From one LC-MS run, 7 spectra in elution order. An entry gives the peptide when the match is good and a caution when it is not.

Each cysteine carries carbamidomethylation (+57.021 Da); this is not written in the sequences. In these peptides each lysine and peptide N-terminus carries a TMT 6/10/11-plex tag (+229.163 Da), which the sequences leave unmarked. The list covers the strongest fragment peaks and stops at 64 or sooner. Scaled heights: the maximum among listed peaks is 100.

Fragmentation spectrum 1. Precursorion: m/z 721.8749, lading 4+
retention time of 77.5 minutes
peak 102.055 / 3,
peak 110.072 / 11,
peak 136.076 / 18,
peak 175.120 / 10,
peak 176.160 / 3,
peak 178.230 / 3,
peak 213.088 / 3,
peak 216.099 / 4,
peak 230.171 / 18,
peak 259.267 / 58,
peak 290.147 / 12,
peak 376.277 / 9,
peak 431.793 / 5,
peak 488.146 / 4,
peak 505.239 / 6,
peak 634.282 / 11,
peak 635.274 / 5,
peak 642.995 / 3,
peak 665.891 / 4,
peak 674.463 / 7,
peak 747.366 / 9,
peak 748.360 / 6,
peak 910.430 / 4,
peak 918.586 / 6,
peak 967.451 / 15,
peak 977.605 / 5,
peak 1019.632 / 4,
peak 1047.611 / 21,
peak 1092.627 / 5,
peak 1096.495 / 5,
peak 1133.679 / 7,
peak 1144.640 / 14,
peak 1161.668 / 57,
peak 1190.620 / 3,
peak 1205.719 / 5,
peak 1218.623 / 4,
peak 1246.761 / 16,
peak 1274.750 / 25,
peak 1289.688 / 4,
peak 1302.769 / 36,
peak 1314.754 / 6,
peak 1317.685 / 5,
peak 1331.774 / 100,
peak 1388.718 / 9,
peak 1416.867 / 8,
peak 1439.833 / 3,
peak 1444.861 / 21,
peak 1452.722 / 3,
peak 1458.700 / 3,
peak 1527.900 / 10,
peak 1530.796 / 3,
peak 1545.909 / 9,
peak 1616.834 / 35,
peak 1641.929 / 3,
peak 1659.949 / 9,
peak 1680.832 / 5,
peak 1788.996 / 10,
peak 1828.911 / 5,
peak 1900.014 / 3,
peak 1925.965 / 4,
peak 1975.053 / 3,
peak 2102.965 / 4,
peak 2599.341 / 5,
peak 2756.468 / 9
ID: SKPFENLGITNEEGYIETNDR - firm
Molecular formula: C120[13C]8H200N30[15N]2O43
Precursor mass error: +1.7 ppm
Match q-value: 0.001
Species: Bacillus subtilis
Measured neutral mass: 2883.470 Da
Specificity: one end was not made by the enzyme
Matched peaks:
175.120	y1+
290.147	y2+
505.239	y4+
634.282	y5+
747.366	y6+
910.430	y7+
967.451	y8+
1096.495	y9+
674.463	b2+
918.586	b4+
1161.668	b6+
1274.750	b7+
1331.774	b8+
1444.861	b9+
1545.909	b10+
1659.949	b11+
1788.996	b12+
1975.053	b14+
1190.620	b17++
1144.640	b6-NH3+
1314.754	b8-NH3+
1527.900	b10-H2O+
1641.929	b11-H2O+
1900.014	b13-H2O+
1133.679	a6+
1246.761	a7+
1416.867	a9+
216.099	TN internal
102.055	Imm-E
136.076	Imm-Y
230.171	whole tag

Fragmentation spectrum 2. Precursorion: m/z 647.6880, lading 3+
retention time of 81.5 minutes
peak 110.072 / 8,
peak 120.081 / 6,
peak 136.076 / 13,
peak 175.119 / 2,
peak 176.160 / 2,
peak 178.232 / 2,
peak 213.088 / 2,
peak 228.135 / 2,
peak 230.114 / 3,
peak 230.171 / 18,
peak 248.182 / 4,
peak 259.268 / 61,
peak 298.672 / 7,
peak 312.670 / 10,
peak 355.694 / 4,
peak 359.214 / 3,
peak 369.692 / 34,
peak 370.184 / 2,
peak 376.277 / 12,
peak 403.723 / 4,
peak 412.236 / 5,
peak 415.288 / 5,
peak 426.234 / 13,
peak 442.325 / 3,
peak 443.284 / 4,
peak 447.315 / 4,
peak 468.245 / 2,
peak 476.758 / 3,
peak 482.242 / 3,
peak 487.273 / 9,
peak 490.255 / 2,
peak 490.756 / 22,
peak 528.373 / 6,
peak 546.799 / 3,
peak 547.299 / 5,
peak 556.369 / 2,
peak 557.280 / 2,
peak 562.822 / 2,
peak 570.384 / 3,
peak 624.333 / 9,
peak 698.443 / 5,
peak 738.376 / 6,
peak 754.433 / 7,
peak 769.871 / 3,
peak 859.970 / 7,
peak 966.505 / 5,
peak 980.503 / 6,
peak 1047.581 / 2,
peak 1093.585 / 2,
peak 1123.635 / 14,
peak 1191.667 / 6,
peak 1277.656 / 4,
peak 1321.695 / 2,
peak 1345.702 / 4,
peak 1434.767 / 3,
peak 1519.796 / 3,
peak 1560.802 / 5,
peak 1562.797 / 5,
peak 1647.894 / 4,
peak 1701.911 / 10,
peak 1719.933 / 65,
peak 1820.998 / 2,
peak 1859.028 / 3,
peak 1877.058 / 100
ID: GGVIM[Oxidation]DVINAEQAK and a sodium ion in place of a proton (+21.982 Da), position not fixed by the fragments - speculative or MAEFRREQDTAK via the M+1 peak - speculative
Another sequence also explains some of the peaks.
Measured neutral mass: 1940.042 Da
Matched peaks for the first candidate:
376.277	y1+
447.315	y2+
1123.635	y8+
443.284	b3+
556.369	b4+
1321.695	y10-CH4SO+
754.433	b6-CH4SO+
415.288	a3+
528.373	a4+
230.171	whole tag

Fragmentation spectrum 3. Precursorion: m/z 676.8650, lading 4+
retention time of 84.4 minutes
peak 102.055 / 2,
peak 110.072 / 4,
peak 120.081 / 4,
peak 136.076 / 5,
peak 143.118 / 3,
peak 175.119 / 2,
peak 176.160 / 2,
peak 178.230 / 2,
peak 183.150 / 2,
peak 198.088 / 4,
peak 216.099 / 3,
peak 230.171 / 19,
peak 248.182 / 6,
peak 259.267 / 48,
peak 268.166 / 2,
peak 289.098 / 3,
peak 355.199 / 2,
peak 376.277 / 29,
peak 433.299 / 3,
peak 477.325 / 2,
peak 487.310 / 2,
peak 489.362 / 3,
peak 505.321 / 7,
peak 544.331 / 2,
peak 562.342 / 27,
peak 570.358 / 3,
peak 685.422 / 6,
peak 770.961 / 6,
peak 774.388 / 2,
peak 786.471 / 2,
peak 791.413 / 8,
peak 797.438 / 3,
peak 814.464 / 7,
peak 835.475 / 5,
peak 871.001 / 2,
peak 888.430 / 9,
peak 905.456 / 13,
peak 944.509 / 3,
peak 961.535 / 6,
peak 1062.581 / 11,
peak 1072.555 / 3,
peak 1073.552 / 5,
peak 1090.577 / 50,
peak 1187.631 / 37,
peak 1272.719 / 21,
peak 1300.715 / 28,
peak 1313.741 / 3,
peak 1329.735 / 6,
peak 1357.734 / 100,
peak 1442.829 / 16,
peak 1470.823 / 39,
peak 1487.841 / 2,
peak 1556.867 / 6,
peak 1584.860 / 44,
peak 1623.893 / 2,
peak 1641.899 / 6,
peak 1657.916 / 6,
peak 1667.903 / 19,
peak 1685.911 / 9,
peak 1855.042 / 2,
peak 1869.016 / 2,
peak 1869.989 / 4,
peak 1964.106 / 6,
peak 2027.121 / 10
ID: AIRDEFEPIGLNTLNN[Deamidated]NGEK via the M+1 peak - good
Molecular formula: C112[13C]8H193N29[15N]2O39
Species: Bacillus subtilis
Measured neutral mass: 2703.431 Da (M+1 peak)
Matched peaks:
376.277	y1+
505.321	y2+
562.342	y3+
791.413	y5+
905.456	y6+
685.422	b4+
814.464	b5+
961.535	b6+
1090.577	b7+
1187.631	b8+
1300.715	b9+
1357.734	b10+
1470.823	b11+
1584.860	b12+
1685.911	b13+
487.310	y2-H2O+
544.331	y3-H2O+
774.388	y5-NH3+
888.430	y6-NH3+
797.438	b5-NH3+
944.509	b6-NH3+
1073.552	b7-NH3+
1667.903	b13-H2O+
786.471	a5+
1062.581	a7+
1272.719	a9+
1329.735	a10+
1442.829	a11+
1556.867	a12+
1657.916	a13+
198.088	NT-H2O internal
216.099	NT internal
268.166	PIG internal
102.055	Imm-E
120.081	Imm-F
230.171	whole tag

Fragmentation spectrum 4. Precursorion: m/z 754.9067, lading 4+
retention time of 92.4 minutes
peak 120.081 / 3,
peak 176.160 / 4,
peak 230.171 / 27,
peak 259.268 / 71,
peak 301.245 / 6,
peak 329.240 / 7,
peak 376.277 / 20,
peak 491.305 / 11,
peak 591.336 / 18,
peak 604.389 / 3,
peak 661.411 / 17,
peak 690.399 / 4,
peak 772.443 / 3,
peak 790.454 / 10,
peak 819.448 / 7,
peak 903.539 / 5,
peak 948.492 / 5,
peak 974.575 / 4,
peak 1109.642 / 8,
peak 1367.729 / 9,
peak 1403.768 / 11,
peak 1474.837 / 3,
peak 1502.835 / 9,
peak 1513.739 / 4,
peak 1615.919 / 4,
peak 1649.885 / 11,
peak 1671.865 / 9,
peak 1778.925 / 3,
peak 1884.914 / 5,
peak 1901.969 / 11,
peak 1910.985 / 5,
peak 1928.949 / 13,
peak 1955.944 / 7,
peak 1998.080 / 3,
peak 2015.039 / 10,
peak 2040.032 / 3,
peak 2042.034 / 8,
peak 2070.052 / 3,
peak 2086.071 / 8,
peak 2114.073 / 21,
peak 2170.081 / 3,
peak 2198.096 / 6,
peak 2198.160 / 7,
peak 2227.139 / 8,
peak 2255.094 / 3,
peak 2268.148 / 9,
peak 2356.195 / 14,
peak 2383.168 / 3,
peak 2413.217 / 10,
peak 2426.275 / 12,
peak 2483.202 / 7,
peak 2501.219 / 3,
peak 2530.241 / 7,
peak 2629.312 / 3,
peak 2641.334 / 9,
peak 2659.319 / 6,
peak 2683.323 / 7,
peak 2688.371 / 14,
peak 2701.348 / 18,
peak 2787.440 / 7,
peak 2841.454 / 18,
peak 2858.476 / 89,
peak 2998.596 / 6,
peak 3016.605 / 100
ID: VFDVEEAGKTDEEIALEGIDK and a sodium ion in place of a proton (+21.982 Da), position not fixed by the fragments - good
Species: Bacillus subtilis
Measured neutral mass: 3015.598 Da
Matched peaks:
376.277	y1+
491.305	y2+
604.389	y3+
661.411	y4+
790.454	y5+
903.539	y6+
974.575	y7+
1367.729	y10+
1998.080	y14+
2198.160	y16+
2426.275	y18+
2688.371	y20+
329.240	b1+
591.336	b3+
690.399	b4+
819.448	b5+
948.492	b6+
1649.885	b11+
1778.925	b12+
2114.073	b15+
2227.139	b16+
2356.195	b17+
2413.217	b18+
2641.334	b20+
772.443	y5-H2O+
301.245	a1+
2086.071	a15+
3016.605	prec+
120.081	Imm-F
230.171	whole tag

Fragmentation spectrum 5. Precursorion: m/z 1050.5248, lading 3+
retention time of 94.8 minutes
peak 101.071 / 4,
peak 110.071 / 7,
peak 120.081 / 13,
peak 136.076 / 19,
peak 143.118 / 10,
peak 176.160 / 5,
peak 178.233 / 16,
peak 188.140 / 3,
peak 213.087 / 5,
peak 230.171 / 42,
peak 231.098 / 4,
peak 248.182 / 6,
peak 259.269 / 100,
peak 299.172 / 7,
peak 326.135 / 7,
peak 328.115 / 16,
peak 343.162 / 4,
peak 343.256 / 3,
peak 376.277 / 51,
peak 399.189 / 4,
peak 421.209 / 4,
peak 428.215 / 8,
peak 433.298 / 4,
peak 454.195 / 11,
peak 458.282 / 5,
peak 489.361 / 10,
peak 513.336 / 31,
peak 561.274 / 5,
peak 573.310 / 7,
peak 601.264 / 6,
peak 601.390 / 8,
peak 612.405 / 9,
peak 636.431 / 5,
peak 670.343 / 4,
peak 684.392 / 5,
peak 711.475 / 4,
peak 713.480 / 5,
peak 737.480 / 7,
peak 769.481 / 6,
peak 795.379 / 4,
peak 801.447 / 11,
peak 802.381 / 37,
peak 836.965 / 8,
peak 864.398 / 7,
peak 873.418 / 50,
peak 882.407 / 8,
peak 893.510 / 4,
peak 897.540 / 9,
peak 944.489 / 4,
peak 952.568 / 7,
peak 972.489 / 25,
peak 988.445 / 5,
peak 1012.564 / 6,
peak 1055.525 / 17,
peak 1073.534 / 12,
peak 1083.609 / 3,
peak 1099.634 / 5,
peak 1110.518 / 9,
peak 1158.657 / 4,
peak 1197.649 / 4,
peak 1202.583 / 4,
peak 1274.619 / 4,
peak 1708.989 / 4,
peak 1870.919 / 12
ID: IDDNDAVTEAFGYYFNADGEVVHK via the M+2 peak - firm
Molecular formula: C136[13C]8H209N31[15N]2O46
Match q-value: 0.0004
Species: Bacillus subtilis
Measured neutral mass: 3148.553 Da (M+2 peak)
Matched peaks:
376.277	y1+
513.336	y2+
612.405	y3+
711.475	y4+
897.540	y6+
1012.564	y7+
1083.609	y8+
1197.649	y9+
343.256	b1+
458.282	b2+
573.310	b3+
802.381	b5+
873.418	b6+
972.489	b7+
1073.534	b8+
1202.583	b9+
1055.525	b8-H2O+
944.489	a7+
213.087	TE-H2O internal
231.098	TE internal
110.071	Imm-H
120.081	Imm-F
136.076	Imm-Y
230.171	whole tag

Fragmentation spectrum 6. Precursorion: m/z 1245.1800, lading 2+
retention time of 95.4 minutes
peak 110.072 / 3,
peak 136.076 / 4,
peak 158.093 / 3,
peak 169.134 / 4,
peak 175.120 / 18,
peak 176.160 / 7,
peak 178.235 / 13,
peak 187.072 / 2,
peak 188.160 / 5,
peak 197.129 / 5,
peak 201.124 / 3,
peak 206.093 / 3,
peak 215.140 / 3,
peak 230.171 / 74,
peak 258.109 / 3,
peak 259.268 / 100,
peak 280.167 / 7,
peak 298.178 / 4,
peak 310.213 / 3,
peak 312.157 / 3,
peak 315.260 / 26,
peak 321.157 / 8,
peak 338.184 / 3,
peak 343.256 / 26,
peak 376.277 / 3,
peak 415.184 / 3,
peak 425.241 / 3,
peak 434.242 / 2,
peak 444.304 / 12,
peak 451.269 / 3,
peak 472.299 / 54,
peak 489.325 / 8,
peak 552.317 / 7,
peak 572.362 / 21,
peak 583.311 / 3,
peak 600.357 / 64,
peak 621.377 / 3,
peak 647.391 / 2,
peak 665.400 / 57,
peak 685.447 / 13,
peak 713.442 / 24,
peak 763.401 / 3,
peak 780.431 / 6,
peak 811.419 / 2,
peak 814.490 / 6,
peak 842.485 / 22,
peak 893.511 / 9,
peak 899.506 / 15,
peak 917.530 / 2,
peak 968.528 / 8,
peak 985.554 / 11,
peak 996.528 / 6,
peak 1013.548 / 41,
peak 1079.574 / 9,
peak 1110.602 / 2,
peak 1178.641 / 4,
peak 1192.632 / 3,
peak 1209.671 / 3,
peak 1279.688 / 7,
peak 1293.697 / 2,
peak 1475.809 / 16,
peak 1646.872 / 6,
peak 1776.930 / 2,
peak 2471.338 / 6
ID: IEQIEGNPVTVGEIDITLYR via the M+1 peak - firm
Molecular formula: C108[13C]4H183N26[15N]O36
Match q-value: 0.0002
Species: Bacillus subtilis
Measured neutral mass: 2488.345 Da (M+1 peak)
Matched peaks:
175.120	y1+
338.184	y2+
451.269	y3+
552.317	y4+
665.400	y5+
780.431	y6+
893.511	y7+
1079.574	y9+
1178.641	y10+
1279.688	y11+
1475.809	y13+
1646.872	y15+
343.256	b1+
472.299	b2+
600.357	b3+
713.442	b4+
842.485	b5+
899.506	b6+
1013.548	b7+
1110.602	b8+
1209.671	b9+
158.093	y1-NH3+
321.157	y2-NH3+
434.242	y3-NH3+
647.391	y5-H2O+
763.401	y6-NH3+
996.528	b7-NH3+
1293.697	b10-NH3+
315.260	a1+
444.304	a2+
572.362	a3+
685.447	a4+
814.490	a5+
985.554	a7+
169.134	PV-CO internal
187.072	EG internal
197.129	PV internal
201.124	VT internal
215.140	IT internal
258.109	EQ internal
280.167	PVT-H2O internal
298.178	PVT internal
415.184	GEID internal
583.311	PVTVGE internal
136.076	Imm-Y
230.171	whole tag

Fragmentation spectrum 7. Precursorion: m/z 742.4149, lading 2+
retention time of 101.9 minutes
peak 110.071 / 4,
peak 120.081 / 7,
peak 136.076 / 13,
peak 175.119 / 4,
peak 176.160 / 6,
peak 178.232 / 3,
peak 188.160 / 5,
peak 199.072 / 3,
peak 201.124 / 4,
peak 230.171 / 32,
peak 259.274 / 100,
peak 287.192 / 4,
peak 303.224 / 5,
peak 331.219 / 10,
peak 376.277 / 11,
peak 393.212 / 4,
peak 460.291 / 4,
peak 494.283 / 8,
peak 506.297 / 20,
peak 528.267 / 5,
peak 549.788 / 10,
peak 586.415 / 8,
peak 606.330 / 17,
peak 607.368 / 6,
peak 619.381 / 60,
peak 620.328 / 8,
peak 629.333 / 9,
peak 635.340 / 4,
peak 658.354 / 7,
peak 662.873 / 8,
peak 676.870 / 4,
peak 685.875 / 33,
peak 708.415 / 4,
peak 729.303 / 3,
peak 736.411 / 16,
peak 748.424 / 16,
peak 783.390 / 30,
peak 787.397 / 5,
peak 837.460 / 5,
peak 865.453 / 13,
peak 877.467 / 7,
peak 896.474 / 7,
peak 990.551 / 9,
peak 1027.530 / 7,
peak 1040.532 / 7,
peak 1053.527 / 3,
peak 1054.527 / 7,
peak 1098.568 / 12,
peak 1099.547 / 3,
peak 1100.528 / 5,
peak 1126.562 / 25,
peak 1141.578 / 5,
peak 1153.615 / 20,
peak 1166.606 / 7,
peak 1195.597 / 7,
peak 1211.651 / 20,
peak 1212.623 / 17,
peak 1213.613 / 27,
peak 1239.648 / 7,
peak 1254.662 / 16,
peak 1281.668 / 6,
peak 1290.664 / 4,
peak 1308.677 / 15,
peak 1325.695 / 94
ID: no peptide assigned
Measured neutral mass: 1482.815 Da

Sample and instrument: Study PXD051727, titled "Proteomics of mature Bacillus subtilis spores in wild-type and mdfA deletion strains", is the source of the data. Organism of origin: Bacillus subtilis PY79. The sample: strain: PY79; material: mature spores; extract: high pH reversed-phase peptide fraction; fraction: 3. The protease here was trypsin. These spectra were measured on Orbitrap Fusion.